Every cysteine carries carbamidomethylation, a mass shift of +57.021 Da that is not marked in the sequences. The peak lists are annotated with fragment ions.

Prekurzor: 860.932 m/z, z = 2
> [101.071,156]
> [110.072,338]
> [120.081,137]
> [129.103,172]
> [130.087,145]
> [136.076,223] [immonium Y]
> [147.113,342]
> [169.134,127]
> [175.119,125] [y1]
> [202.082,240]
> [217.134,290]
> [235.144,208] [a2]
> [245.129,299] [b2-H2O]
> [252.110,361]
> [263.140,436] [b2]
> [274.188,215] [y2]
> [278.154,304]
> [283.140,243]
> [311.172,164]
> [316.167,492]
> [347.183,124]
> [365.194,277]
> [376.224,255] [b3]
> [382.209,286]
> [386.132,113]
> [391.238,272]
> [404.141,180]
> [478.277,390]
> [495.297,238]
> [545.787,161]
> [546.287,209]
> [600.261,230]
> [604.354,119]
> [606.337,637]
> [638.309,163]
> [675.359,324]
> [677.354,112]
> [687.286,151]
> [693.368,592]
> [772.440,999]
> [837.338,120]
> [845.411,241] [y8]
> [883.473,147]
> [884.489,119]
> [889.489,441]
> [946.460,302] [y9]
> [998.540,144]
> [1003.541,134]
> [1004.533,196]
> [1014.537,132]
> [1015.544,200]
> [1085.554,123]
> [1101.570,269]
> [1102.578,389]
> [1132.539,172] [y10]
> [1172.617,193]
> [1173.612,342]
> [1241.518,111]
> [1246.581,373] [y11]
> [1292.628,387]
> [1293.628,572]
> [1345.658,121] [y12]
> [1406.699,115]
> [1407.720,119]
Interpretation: YVLVNWTGEGVNDVR
Chance of being right: 99%
Formula: C77H117N21O24 | Monoisotopic mass: 1719.8580 Da | Share of listed intensity explained: 18% | Bonds covered: 8 of 14 | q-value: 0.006 | Protein match: Drebrin like (DBNL, A0A8V0Z2V6) | Species: Gallus gallus | Observed mass: 1719.849 Da | Residues whose order the peaks leave open: Y1-V2, G8-D13
Probable second peptide in the scan: HNLLQSPVNSSDIASNQPANVLMK/3 at m/z 859.78, with y1 147.113, b2 252.110, y2 278.154, b3 365.194, y3 391.238, b4 478.277, y5 604.354, b5 606.337, b6 693.368, y7 772.440, b8 889.489, y9 1014.537, y10 1101.570, y11 1172.617, b12 1292.628

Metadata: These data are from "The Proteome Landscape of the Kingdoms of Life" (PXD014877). A survey of the proteomes of about 100 taxonomically diverse organisms from all kingdoms of life (bacteria, archaea, protists, fungi, plants, animals), measured with one standardized workflow using a microstructured chromatography column. Eukaryotic digests were split into 8 high-pH reversed-phase fractions, while prokaryotes were measured as single runs. The data are used to compare proteome composition across species and to train peptide property prediction. Automated in-StageTip (PreOmics iST) lysis, reduction and alkylation at 95 °C, trypsin/LysC digestion; eukaryotic peptides fractionated into 8 high-pH reversed-phase fractions; nanoLC on uPAC micropillar columns, label-free DDA on Q Exactive HF-X. Cleavage enzyme: trypsin. Tandem mass spectra were obtained by HCD.